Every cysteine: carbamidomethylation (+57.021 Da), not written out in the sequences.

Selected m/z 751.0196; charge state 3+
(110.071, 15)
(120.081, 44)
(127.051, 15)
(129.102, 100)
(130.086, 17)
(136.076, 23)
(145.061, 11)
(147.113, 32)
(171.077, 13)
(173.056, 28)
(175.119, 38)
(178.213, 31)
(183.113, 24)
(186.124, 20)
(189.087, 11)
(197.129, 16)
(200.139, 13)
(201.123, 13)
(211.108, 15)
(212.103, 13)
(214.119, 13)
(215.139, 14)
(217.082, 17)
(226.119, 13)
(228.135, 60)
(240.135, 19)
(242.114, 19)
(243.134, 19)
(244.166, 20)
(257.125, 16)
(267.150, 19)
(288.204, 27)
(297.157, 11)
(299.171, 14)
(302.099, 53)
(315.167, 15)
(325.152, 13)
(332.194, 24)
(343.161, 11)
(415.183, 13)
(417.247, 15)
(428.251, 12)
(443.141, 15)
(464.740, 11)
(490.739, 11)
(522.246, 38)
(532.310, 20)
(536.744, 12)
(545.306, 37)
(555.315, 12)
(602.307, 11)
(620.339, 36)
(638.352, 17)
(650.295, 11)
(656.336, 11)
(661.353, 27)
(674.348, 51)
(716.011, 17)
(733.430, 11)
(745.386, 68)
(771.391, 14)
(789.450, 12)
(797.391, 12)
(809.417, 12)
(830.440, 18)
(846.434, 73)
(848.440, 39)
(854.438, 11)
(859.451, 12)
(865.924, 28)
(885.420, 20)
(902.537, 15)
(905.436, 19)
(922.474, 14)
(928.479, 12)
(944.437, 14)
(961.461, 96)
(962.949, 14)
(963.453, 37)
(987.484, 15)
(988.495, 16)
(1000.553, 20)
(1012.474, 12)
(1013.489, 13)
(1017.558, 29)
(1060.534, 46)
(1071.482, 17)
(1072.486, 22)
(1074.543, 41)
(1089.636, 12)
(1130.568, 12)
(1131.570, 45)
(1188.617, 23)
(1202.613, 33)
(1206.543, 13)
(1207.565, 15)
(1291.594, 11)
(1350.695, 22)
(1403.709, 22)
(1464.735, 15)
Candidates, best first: {"[Acetyl]-GDELDKIM[Oxidation]GCIDTAEQEIR": "likely, 75%", "GDELDK[Acetyl]IM[Oxidation]GCIDTAEQEIR": "unlikely, 15%"}
Localization is not certain.
What each peak is (top candidate): y1 175.119; y2 288.204; y3 417.247; y4 545.306; y5-H2O 656.336; y5 674.348; y6 745.386; y7 846.434; y8-NH3 944.437; y8 961.461; y9 1074.543; y11 1291.594

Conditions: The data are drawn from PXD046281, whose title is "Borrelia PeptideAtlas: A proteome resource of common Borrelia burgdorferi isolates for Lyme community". organism=Borreliella burgdorferi. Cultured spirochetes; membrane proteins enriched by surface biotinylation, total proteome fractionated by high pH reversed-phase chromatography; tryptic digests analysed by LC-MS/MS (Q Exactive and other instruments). Recorded for this sample: run type: fraction series; strain: B31-5A4; extract: total proteome, high pH reversed-phase fractionation; fraction: fraction 11.